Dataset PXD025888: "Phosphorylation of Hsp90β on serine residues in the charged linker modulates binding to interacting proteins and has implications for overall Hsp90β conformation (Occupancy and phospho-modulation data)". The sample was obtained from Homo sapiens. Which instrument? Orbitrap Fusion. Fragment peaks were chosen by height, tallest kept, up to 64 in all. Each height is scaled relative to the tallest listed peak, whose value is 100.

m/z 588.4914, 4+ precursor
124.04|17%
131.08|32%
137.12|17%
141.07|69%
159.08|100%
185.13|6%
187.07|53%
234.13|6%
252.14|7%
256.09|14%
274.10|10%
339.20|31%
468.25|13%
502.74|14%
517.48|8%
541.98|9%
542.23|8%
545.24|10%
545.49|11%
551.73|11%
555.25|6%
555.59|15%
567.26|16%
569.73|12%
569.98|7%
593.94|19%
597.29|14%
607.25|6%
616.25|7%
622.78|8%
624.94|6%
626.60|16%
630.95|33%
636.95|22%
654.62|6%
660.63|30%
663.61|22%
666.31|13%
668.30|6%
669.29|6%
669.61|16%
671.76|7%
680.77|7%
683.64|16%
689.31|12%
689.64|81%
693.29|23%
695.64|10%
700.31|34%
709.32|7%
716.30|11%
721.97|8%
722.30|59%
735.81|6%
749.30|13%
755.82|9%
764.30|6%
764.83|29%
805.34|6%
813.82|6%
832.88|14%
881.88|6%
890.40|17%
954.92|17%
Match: GESAEDK[Label:13C(6)15N(2)]EHEEGR[Label:13C(6)15N(4)]DS[Phospho]EEGPR[Label:13C(6)15N(4)]
Confidence: firm, 99%
PTMs: a heavy SILAC label on K7, a heavy SILAC label on R13, phosphorylation on S15 and a heavy SILAC label on R20
Elemental formula: C69[13C]18H136N19[15N]10O44P
Monoisotopic mass: 2349.9341 Da
Precursor mass error: +1.0 ppm
Backbone bonds with an ion: 14 of 19
From protein: Hepatoma-derived growth factor-related protein 2 (HDGFL2, Q7Z4V5)
Organism: Homo sapiens
Measured neutral mass: 2349.936 Da
Residues whose order the peaks leave open: G1-E2, G12-S15, G18-P19
Ions assigned: 185.13 is y1 | 339.20 is y3 | 468.25 is y4 | 597.29 is y5 | 551.73 is y9 2+ | 616.25 is y10 2+ | 680.77 is y11 2+ | 749.30 is y12 2+ | 813.82 is y13 2+ | 881.88 is y14 2+ | 626.60 is y15 3+ | 669.61 is y16 3+ | 693.29 is y17 3+ | 722.30 is y18 3+ | 541.98 is y18 4+ | 187.07 is b2 | 274.10 is b3 | 666.31 is y6-H3PO4 | 502.74 is y9-H3PO4 2+ | 567.26 is y10-H3PO4 2+ | 607.25 is y10-H2O 2+ | 671.76 is y11-H2O 2+ | 700.31 is y12-H3PO4 2+ | 764.83 is y13-H3PO4 2+ | 832.88 is y14-H3PO4 2+ | 890.40 is y15-H3PO4 2+ | 954.92 is y16-H3PO4 2+ | 256.09 is b3-H2O | 159.08 is a2 | 252.14 is int(DK[Label:13C(6)15N(2)]) | 542.23 is y18 4+ 13C